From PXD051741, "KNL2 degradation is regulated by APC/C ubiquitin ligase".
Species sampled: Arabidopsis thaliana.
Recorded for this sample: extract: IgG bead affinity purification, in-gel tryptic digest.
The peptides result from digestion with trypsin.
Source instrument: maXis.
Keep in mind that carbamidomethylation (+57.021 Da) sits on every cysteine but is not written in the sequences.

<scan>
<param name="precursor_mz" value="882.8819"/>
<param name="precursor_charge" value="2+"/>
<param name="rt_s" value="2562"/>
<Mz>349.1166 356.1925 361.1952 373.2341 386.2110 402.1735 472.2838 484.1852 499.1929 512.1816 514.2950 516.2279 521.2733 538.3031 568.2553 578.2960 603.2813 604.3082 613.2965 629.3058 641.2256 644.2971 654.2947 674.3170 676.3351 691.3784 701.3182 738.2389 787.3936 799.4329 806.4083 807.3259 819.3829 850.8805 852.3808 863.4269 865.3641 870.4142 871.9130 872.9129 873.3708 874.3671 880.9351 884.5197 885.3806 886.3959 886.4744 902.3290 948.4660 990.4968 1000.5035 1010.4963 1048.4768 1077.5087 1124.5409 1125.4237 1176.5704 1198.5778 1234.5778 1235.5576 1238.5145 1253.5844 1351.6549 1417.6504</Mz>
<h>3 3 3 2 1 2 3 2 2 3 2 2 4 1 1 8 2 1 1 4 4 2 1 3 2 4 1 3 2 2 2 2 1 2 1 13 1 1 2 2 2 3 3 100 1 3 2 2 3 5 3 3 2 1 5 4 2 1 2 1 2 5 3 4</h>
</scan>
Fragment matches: {"y4": 521.2733, "y5": 578.2960, "y6": 691.3784, "y7": 806.4083, "y8": 863.4269, "y9": 1010.4963, "y10": 1124.5409, "y11": 1253.5844, "b3": 349.1166, "b4": 512.1816, "b5": 641.2256, "b7": 902.3290, "y5-CH4SO": 514.2950, "y8-CH4SO": 799.4329, "y11-H2O": 1235.5576, "b6-NH3": 738.2389, "a4": 484.1852, "parent-CH4SO++": 850.8805, "parent-NH3++": 874.3671}
Peptide: SNM(ox)YENFGDIGM(ox)NIK (prob. 0.99)
Molecular formula: C74H113N19O27S2
Calculated mass: 1763.7495 Da
Mass error: -0.1 ppm
Intensity explained: 27%
Bond coverage: 9 of 14
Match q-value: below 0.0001
Organism: Arabidopsis thaliana
Observed mass: 1763.749 Da
Order taken from the database: S1-M3, M12-K15